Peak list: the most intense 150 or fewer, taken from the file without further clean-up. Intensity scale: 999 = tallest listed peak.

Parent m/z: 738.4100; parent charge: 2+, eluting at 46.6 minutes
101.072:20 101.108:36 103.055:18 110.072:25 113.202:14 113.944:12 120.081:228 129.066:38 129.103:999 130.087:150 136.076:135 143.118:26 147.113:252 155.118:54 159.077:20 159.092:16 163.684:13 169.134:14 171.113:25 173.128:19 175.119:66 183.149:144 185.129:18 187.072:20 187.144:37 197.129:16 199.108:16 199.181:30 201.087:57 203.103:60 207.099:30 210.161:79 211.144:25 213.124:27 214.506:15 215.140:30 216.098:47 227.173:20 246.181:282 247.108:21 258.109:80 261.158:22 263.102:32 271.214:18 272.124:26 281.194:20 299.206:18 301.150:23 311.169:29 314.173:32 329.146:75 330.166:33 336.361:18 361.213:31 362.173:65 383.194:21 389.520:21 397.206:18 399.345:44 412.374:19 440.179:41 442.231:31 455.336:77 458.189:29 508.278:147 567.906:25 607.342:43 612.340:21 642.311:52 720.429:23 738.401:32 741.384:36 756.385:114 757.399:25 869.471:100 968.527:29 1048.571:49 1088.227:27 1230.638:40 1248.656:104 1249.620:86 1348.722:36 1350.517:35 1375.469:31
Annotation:
ion	m/z
y1 +K	147.113
y2 +V	246.181
y3 +D	361.213
y4 +F	508.278
y5 +V	607.342
y6 +L	720.429
y10	1048.571
y12 +AE	1248.656
b3 +KVA	299.206
b8	756.385
b9 +L	869.471
b10 +V	968.527
b12 +FD	1230.638
y1-18	129.103
y1-17	130.087
b2-18	210.161
b2-17	211.144
b3-18	281.194
a1	101.108
a3	271.214
AEG internal	258.109
AEA internal	272.124
EAL internal	314.173
AEGA internal	329.146
VFD internal	362.173
imm. F	120.081
Call: KVAEGAEALVFDVK 99%
Chemical formula: C67H110N16O21 | Error: +1.6 ppm | Bonds covered: 9 of 13 | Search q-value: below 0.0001 | Observed mass: 1474.805 Da | Order taken from the database: K1-V2, G5-A8

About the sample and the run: Recorded for this sample: material: cell pellet. Cleavage enzyme: trypsin. The experiment used Q Exactive as its mass spectrometer.